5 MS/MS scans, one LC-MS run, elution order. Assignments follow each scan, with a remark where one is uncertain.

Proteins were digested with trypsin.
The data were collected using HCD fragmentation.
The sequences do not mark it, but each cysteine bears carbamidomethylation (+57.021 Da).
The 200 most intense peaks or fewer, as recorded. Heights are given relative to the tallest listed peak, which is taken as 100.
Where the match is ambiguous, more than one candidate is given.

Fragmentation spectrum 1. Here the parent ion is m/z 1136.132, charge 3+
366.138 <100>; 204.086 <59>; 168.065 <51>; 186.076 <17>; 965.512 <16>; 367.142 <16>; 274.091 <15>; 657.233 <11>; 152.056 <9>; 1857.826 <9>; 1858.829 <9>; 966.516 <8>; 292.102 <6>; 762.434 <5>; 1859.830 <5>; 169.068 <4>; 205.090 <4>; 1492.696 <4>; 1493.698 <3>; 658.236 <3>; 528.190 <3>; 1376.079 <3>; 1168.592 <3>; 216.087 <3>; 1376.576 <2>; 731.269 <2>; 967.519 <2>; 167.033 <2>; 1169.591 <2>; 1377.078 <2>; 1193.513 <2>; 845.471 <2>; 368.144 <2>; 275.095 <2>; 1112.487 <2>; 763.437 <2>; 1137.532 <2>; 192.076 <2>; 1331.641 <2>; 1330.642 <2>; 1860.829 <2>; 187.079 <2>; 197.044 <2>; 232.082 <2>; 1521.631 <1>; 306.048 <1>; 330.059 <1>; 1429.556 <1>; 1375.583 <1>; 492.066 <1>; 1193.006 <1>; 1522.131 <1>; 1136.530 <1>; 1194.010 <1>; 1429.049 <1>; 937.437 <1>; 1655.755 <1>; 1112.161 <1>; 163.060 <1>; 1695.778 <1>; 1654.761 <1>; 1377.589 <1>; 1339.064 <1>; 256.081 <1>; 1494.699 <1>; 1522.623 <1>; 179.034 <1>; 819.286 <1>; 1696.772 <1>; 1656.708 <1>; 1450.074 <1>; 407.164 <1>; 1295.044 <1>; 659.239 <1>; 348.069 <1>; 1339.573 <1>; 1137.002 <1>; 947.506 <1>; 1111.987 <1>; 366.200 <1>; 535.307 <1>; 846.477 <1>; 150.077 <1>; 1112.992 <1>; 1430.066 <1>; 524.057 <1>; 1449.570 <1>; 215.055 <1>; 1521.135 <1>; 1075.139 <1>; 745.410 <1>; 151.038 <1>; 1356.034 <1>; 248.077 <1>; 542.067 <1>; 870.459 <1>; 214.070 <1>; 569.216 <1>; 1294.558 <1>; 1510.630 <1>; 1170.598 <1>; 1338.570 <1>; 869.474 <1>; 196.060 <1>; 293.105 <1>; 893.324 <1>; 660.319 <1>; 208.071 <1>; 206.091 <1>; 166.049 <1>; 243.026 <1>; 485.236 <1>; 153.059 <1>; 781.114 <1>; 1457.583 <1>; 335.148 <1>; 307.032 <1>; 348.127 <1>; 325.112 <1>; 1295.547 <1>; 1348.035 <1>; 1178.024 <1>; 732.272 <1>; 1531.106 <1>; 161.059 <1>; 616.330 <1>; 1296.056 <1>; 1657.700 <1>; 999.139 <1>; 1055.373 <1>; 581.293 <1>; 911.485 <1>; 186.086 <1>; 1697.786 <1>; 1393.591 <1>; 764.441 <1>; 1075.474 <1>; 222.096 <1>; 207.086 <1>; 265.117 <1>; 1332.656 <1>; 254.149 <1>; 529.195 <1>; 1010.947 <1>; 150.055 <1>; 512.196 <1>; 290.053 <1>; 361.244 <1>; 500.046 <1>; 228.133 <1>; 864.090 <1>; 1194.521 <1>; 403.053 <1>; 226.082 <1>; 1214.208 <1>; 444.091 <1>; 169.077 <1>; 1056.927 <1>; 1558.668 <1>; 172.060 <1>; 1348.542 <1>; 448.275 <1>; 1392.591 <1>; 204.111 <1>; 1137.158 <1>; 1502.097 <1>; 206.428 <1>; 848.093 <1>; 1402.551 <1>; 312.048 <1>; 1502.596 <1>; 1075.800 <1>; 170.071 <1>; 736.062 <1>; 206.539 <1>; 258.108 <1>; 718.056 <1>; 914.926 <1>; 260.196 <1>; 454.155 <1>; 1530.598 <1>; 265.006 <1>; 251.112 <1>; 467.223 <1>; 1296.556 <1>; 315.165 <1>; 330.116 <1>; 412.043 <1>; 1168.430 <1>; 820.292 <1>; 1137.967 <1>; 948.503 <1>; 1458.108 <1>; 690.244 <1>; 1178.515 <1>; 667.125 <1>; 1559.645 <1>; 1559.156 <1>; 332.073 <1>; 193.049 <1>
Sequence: no reliable match

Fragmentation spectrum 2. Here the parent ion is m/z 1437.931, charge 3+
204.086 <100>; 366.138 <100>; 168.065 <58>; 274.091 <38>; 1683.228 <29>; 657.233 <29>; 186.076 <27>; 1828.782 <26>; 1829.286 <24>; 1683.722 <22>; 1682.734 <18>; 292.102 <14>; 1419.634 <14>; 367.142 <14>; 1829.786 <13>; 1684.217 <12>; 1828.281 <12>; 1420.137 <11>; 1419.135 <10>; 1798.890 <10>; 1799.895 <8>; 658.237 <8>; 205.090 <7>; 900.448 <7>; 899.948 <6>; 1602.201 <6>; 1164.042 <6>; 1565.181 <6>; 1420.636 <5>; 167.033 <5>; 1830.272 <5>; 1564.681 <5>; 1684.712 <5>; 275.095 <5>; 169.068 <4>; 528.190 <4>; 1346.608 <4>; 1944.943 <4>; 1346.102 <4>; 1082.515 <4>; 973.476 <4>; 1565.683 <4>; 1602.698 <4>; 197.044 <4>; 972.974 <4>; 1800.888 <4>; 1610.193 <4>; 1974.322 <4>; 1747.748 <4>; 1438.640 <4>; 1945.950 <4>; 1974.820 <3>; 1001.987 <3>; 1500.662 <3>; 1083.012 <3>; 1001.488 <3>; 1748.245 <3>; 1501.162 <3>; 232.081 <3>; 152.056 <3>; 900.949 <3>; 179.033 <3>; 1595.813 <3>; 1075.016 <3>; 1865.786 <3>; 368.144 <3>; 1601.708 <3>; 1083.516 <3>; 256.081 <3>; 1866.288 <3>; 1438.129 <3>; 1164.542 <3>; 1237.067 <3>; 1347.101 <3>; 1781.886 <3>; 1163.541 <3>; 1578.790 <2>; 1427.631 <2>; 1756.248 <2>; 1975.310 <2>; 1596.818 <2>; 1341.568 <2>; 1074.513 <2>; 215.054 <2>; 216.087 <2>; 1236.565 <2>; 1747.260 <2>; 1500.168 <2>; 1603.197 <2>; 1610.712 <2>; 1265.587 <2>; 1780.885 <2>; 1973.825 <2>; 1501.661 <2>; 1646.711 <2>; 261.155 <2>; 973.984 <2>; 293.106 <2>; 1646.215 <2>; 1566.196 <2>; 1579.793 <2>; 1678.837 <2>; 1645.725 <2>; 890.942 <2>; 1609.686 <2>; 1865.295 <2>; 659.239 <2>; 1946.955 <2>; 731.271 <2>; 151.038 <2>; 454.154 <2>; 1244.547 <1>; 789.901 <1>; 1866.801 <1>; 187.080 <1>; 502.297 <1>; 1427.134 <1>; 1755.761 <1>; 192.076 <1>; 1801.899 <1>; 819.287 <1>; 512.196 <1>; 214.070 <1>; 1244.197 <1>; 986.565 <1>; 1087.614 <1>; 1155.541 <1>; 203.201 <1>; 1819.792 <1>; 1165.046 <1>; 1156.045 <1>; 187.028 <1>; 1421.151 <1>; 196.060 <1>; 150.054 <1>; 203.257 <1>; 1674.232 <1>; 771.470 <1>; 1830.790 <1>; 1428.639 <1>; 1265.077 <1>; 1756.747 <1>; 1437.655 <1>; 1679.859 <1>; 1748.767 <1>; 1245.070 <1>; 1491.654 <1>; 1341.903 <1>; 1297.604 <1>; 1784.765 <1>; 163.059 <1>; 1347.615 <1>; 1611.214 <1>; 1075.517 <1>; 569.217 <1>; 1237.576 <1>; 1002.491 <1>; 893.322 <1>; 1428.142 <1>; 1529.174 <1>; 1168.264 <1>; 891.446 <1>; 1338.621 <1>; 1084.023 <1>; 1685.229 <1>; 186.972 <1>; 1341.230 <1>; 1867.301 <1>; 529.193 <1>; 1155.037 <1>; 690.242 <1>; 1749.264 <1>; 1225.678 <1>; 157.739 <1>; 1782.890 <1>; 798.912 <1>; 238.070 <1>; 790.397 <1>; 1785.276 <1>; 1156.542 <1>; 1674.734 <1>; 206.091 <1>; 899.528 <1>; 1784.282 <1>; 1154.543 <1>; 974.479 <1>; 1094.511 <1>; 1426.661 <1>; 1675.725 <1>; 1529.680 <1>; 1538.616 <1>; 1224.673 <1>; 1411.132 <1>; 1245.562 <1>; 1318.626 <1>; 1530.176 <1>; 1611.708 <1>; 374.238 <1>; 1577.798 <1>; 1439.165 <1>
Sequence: EAGN(HexNAc5Hex6Fuc1NeuAc2)HTSGAGLVQINK (90%)
Molecular formula: C170H279N29O99 | Share of listed intensity explained: 55%
Ion assignments: 168.065 HexNAc-2H2O oxonium | 169.068 HexNAc-2H2O oxonium M+1 | 186.076 HexNAc-H2O oxonium | 187.080 HexNAc-H2O oxonium M+1 | 204.086 HexNAc oxonium | 205.090 HexNAc oxonium M+1 | 206.091 HexNAc oxonium M+2 | 261.155 y2 | 274.091 NeuAc-H2O oxonium | 275.095 NeuAc-H2O oxonium M+1 | 292.102 NeuAc oxonium | 293.106 NeuAc oxonium M+1 | 366.138 HexHexNAc oxonium | 367.142 HexHexNAc oxonium M+1 | 368.144 HexHexNAc oxonium M+2 | 502.297 y4 | 512.196 HexHexNAcFuc oxonium | 528.190 Hex2HexNAc oxonium | 529.193 Hex2HexNAc oxonium M+1 | 657.233 HexHexNAcNeuAc oxonium | 658.237 HexHexNAcNeuAc oxonium M+1 | 659.239 HexHexNAcNeuAc oxonium M+2 | 771.470 y7 | 899.948 Y1^2 | 900.448 Y1^2 M+1 | 900.949 Y1^2 M+2 | 972.974 Y1+Fuc^2 | 973.476 Y1+Fuc^2 M+1 | 973.984 Y1+Fuc^2 M+2 | 974.479 Y1+Fuc^2 M+3 | 986.565 y10 | 1001.488 Y2^2 | 1001.987 Y2^2 M+1 | 1002.491 Y2^2 M+2 | 1074.513 Y2+Fuc^2 | 1075.016 Y2+Fuc^2 M+1 | 1075.517 Y2+Fuc^2 M+2 | 1082.515 Y3^2 | 1083.012 Y3^2 M+1 | 1083.516 Y3^2 M+2 | 1084.023 Y3^2 M+3 | 1087.614 y11 | 1163.541 Y4^2 | 1164.042 Y4^2 M+1 | 1164.542 Y4^2 M+2 | 1165.046 Y4^2 M+3 | 1595.813 Y0 | 1596.818 Y0 M+1 | 1798.890 Y1 | 1799.895 Y1 M+1 | 1800.888 Y1 M+2 | 1801.899 Y1 M+3 | 1944.943 Y1+Fuc | 1945.950 Y1+Fuc M+1 | 1946.955 Y1+Fuc M+2

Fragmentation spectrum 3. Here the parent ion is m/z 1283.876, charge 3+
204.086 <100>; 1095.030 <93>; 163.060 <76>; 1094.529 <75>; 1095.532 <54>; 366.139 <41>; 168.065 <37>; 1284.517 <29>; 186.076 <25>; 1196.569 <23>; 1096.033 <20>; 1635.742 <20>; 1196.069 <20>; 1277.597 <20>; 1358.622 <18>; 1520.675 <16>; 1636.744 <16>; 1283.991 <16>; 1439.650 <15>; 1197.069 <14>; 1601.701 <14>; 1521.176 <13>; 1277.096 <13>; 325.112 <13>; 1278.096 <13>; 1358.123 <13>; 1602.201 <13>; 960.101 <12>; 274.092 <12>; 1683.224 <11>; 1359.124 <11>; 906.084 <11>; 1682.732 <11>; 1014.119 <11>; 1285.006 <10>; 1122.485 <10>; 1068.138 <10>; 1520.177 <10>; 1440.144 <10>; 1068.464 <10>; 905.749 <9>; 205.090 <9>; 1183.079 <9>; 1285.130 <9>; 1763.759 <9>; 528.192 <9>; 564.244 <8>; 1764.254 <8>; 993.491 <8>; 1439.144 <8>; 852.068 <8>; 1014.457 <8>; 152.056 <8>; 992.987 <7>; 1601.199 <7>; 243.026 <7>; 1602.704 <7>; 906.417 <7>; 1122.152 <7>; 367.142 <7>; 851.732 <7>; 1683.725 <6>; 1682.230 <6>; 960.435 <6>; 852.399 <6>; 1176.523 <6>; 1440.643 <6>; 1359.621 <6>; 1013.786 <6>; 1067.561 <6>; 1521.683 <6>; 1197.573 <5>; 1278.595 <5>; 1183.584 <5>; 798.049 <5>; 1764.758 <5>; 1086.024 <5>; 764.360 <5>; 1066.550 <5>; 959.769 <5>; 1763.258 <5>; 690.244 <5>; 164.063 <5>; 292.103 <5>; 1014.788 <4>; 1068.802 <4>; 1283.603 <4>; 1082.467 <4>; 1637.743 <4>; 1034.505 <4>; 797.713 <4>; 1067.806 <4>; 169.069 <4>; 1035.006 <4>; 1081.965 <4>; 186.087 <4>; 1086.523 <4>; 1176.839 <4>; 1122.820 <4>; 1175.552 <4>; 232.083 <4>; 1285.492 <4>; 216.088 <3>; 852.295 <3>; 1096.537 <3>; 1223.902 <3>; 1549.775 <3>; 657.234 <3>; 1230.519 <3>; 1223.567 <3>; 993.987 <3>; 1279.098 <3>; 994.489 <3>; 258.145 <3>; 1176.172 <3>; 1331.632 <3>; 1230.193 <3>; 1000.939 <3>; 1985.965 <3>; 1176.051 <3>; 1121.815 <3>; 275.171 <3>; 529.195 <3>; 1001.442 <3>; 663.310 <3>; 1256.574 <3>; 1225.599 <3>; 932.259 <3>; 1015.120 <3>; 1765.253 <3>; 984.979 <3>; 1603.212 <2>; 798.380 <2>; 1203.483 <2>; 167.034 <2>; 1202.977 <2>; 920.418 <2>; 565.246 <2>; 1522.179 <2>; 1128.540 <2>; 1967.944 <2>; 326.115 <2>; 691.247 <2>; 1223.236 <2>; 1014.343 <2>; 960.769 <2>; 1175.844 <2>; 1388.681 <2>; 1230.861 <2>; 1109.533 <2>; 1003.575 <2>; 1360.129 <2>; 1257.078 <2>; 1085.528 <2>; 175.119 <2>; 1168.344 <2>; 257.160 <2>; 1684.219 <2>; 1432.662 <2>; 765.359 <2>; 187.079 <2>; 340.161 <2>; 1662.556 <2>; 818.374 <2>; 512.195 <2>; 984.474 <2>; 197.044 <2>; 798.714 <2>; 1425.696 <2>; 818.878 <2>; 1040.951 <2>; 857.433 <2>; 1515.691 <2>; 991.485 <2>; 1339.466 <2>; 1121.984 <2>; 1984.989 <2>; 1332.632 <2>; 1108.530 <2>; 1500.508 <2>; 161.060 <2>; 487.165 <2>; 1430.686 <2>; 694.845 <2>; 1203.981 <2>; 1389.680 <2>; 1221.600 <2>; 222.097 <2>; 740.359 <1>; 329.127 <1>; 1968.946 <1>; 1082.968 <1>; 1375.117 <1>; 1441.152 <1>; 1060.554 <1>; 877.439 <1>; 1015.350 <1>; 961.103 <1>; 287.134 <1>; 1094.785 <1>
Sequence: GQTAESLAVHNITVCEQK plus an N-glycan near 1865 Da; its composition is open (90%)
Ion assignments: 168.065 HexNAc-2H2O oxonium | 169.069 HexNAc-2H2O oxonium M+1 | 186.076 HexNAc-H2O oxonium | 186.087 b2 | 187.079 HexNAc-H2O oxonium M+1 | 204.086 HexNAc oxonium | 205.090 HexNAc oxonium M+1 | 257.160 y2-H2O | 258.145 y2-NH3 | 275.171 y2 | 340.161 b4-H2O | 366.139 HexHexNAc oxonium | 367.142 HexHexNAc oxonium M+1 | 528.192 Hex2HexNAc oxonium | 529.195 Hex2HexNAc oxonium M+1 | 564.244 y4 | 565.246 y4 M+1 | 663.310 y5 | 740.359 b8-H2O | 764.360 y6 | 765.359 y6 M+1 | 797.713 Y2^3 | 798.049 Y2^3 M+1 | 798.380 Y2^3 M+2 | 798.714 Y2^3 M+3 | 851.732 Y3^3 | 852.068 Y3^3 M+1 | 852.399 Y3^3 M+2 | 857.433 b9 | 905.749 Y4^3 | 906.084 Y4^3 M+1 | 906.417 Y4^3 M+2 | 959.769 Y5^3 | 960.101 Y5^3 M+1 | 960.435 Y5^3 M+2 | 960.769 Y5^3 M+3 | 991.485 y8 | 992.987 Y0^2 | 993.491 Y0^2 M+1 | 993.987 Y0^2 M+2 | 994.489 Y0^2 M+3 | 1094.529 Y1^2 | 1095.030 Y1^2 M+1 | 1095.532 Y1^2 M+2 | 1096.033 Y1^2 M+3 | 1108.530 b11 | 1109.533 b11 M+1 | 1128.540 y9 | 1196.069 Y2^2 | 1196.569 Y2^2 M+1 | 1197.069 Y2^2 M+2 | 1197.573 Y2^2 M+3 | 1277.096 Y3^2 | 1277.597 Y3^2 M+1 | 1278.096 Y3^2 M+2 | 1278.595 Y3^2 M+3 | 1358.123 Y4^2 | 1358.622 Y4^2 M+1 | 1359.124 Y4^2 M+2 | 1359.621 Y4^2 M+3 | 1439.144 Y5^2 | 1439.650 Y5^2 M+1 | 1440.144 Y5^2 M+2 | 1440.643 Y5^2 M+3

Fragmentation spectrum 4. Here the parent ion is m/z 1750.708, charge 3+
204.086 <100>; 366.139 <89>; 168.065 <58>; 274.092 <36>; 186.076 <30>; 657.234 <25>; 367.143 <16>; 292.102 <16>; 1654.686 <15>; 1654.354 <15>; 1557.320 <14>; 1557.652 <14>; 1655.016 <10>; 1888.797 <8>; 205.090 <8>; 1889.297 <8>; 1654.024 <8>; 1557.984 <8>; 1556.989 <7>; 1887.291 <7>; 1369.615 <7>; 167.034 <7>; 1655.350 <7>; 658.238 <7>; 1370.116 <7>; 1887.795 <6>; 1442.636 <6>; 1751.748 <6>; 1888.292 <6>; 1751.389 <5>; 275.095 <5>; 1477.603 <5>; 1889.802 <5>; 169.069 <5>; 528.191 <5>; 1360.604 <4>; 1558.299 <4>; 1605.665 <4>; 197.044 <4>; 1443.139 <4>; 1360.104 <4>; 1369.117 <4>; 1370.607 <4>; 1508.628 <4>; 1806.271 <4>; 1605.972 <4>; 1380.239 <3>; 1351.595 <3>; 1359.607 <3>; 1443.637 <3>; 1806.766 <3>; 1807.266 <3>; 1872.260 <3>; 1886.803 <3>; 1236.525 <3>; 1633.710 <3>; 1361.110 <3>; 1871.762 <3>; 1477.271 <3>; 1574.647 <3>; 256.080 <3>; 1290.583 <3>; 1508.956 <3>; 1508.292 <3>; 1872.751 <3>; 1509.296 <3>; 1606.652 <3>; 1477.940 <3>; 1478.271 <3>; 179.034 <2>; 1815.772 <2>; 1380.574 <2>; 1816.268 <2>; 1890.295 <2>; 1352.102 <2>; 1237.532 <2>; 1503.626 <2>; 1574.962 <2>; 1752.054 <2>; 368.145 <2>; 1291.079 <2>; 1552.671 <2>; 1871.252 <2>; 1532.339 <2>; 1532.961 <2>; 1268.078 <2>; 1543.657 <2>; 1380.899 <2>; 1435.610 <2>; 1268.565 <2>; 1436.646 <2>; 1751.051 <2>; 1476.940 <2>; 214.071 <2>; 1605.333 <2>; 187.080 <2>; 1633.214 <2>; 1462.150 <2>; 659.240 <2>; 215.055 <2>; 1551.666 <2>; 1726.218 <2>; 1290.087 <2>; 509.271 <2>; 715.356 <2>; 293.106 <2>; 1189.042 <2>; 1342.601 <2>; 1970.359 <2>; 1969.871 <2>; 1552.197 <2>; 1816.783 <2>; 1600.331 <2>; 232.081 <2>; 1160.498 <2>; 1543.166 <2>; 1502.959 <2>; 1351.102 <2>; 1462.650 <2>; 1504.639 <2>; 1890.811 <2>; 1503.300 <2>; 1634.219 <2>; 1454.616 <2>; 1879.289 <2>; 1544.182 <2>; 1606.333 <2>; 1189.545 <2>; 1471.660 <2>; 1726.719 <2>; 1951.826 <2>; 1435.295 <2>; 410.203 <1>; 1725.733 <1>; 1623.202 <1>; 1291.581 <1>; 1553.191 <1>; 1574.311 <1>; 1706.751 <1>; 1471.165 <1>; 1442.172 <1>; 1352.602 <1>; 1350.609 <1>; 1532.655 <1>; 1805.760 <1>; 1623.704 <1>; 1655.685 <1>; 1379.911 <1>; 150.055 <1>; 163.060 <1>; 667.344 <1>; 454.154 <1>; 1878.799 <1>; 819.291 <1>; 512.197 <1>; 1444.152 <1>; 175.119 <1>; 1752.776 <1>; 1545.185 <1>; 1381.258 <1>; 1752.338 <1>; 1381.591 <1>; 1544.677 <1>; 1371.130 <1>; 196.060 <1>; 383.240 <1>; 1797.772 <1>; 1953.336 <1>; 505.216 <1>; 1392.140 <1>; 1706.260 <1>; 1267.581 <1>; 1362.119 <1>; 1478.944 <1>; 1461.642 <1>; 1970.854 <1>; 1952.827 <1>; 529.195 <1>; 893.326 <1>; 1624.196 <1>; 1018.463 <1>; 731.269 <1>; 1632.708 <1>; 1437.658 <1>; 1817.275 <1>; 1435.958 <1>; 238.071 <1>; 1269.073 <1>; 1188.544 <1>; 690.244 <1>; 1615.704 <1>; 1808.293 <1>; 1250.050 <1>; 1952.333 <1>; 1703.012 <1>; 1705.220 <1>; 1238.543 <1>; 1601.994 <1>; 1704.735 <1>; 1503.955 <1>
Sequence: SAPPSQVWN(HexNAc5Hex6Fuc1NeuAc2)MTVSMTSDNSMHVK (90%)
Molecular formula: C210H337N37O111S3 | Share of listed intensity explained: 52%
Ion assignments: 168.065 HexNAc-2H2O oxonium | 169.069 HexNAc-2H2O oxonium M+1 | 186.076 HexNAc-H2O oxonium | 187.080 HexNAc-H2O oxonium M+1 | 204.086 HexNAc oxonium | 205.090 HexNAc oxonium M+1 | 274.092 NeuAc-H2O oxonium | 275.095 NeuAc-H2O oxonium M+1 | 292.102 NeuAc oxonium | 293.106 NeuAc oxonium M+1 | 366.139 HexHexNAc oxonium | 367.143 HexHexNAc oxonium M+1 | 368.145 HexHexNAc oxonium M+2 | 383.240 y3 | 410.203 internal PPSQ | 509.271 internal PPSQV | 512.197 HexHexNAcFuc oxonium | 528.191 Hex2HexNAc oxonium | 529.195 Hex2HexNAc oxonium M+1 | 657.234 HexHexNAcNeuAc oxonium | 658.238 HexHexNAcNeuAc oxonium M+1 | 659.240 HexHexNAcNeuAc oxonium M+2 | 667.344 b7 | 715.356 y6 | 1018.463 y9 | 1188.544 y21^2 | 1189.042 y21^2 M+1 | 1189.545 y21^2 M+2 | 1236.525 y11 | 1237.532 y11 M+1 | 1238.543 y11 M+2 | 1267.581 Y0^2 | 1268.078 Y0^2 M+1 | 1369.117 Y1^2 | 1369.615 Y1^2 M+1 | 1370.116 Y1^2 M+2 | 1370.607 Y1^2 M+3 | 1436.646 y13 | 1437.658 y13 M+1 | 1551.666 Y3^2 | 1632.708 Y4^2 | 1633.214 Y4^2 M+1 | 1633.710 Y4^2 M+2 | 1634.219 Y4^2 M+3

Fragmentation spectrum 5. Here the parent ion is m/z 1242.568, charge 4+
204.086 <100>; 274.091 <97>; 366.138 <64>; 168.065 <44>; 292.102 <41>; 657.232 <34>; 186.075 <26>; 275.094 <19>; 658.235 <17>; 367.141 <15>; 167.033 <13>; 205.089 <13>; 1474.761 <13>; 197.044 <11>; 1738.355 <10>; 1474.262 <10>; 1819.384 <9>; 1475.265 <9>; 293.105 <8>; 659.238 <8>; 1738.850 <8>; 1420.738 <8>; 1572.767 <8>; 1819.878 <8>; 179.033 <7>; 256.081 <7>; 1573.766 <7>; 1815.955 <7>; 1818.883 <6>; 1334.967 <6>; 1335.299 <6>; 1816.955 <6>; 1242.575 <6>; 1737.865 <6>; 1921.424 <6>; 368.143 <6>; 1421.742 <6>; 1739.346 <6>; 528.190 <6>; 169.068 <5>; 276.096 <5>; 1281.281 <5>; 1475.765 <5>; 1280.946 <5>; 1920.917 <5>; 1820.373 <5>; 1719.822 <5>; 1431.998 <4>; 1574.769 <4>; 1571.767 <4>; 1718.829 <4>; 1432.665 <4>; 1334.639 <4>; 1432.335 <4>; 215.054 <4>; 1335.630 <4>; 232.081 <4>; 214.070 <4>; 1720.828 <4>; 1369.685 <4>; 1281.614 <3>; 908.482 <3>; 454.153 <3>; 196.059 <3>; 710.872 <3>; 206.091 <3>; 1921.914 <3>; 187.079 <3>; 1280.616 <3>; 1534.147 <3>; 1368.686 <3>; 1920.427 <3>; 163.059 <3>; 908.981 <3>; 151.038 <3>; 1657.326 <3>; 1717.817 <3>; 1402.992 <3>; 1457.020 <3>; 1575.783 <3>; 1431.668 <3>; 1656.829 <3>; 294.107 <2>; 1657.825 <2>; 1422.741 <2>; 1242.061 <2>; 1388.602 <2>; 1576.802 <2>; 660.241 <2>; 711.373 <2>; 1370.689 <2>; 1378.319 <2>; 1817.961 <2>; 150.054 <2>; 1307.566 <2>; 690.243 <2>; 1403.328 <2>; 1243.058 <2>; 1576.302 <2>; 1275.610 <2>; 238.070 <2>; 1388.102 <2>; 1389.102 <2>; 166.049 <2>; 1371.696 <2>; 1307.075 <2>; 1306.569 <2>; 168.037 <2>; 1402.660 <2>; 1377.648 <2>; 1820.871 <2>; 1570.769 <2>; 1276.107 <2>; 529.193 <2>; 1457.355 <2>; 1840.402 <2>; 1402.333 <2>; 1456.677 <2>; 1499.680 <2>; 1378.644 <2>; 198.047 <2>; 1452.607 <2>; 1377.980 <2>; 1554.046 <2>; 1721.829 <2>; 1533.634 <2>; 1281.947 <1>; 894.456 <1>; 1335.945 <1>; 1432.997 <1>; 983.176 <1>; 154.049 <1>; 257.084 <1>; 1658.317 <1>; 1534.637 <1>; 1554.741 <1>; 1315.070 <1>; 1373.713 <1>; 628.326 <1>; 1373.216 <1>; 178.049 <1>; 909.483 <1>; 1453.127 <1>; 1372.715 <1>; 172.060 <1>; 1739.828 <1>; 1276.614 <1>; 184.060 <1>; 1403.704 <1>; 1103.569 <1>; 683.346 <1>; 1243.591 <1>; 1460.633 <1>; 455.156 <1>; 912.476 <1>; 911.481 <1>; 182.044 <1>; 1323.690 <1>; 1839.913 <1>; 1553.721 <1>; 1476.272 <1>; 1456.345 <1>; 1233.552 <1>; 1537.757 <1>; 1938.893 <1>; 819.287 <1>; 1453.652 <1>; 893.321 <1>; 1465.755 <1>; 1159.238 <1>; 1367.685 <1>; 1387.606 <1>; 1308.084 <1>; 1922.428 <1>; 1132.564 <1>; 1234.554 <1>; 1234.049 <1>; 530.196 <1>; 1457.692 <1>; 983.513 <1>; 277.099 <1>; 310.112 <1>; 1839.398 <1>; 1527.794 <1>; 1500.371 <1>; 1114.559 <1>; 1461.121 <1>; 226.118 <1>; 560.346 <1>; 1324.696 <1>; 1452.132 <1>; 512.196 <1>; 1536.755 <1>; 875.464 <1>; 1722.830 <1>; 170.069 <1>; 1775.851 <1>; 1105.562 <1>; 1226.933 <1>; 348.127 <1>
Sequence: IADTNITSIPQGLPPSLTELHLDGNK plus an N-glycan near 2223 Da; its composition is open (90%)
Ion assignments: 168.065 HexNAc-2H2O oxonium | 169.068 HexNAc-2H2O oxonium M+1 | 170.069 HexNAc-2H2O oxonium M+2 | 186.075 HexNAc-H2O oxonium | 187.079 HexNAc-H2O oxonium M+1 | 204.086 HexNAc oxonium | 205.089 HexNAc oxonium M+1 | 206.091 HexNAc oxonium M+2 | 226.118 internal PQ | 366.138 HexHexNAc oxonium | 367.141 HexHexNAc oxonium M+1 | 368.143 HexHexNAc oxonium M+2 | 528.190 Hex2HexNAc oxonium | 529.193 Hex2HexNAc oxonium M+1 | 530.196 Hex2HexNAc oxonium M+2 | 628.326 b6 | 683.346 y6 | 710.872 y13^2 | 711.373 y13^2 M+1 | 908.482 y17^2 | 908.981 y17^2 M+1 | 909.483 y17^2 M+2 | 911.481 b9-H2O | 983.176 Y1^3 | 983.513 Y1^3 M+1 | 1323.690 y12 | 1324.696 y12 M+1 | 1403.704 y13-NH3 | 1420.738 y13 | 1421.742 y13 M+1 | 1422.741 y13 M+2 | 1474.262 Y1^2 | 1474.761 Y1^2 M+1 | 1475.265 Y1^2 M+2 | 1475.765 Y1^2 M+3 | 1656.829 Y3^2 | 1657.326 Y3^2 M+1 | 1657.825 Y3^2 M+2 | 1658.317 Y3^2 M+3 | 1737.865 Y4^2 | 1738.355 Y4^2 M+1 | 1738.850 Y4^2 M+2 | 1739.346 Y4^2 M+3 | 1815.955 y17 | 1816.955 y17 M+1 | 1817.961 y17 M+2 | 1818.883 Y5^2 | 1819.384 Y5^2 M+1 | 1819.878 Y5^2 M+2 | 1820.373 Y5^2 M+3